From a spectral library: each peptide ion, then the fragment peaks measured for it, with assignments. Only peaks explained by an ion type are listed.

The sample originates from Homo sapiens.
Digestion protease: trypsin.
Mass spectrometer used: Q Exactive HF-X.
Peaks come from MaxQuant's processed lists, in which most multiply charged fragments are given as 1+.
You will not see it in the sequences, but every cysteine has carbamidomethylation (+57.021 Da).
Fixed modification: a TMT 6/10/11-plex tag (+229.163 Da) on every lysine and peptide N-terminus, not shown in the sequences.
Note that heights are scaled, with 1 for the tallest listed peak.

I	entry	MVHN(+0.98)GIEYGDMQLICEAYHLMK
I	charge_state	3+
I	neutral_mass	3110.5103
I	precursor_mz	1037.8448
mz           Relative     ion
101.071      0.04         imm. Q
110.071      0.25         imm. H
136.076      0.08         imm. Y
230.170      0.40         intact tag
251.150      0.04         HL internal
361.118      0.06         CEA internal
361.211      0.10         b1+
376.276      0.27         y1+
460.279      0.11         b2+
507.317      0.33         y2+
597.339      0.08         b3+
620.401      0.33         y3+
712.367      0.17         b4+
757.461      0.33         y4+
769.387      0.21         b5+
854.478      0.16         a6+
882.472      0.18         b6+
920.524      0.13         y5+
991.563      0.08         y6+
1011.514     0.42         b7+
1120.602     0.04         y7+
1146.585     0.06         a8+
1174.578     0.12         b8+
1231.599     0.06         b9+
1280.634     0.18         y8+
1328.618     0.04         b10-H2O+
1346.627     1.00         b10+
1393.717     0.10         y9+
1477.670     0.20         b11+
1577.732     0.08         a12+
1605.726     0.46         b12+
1718.811     0.13         b13+
Match probability: 99%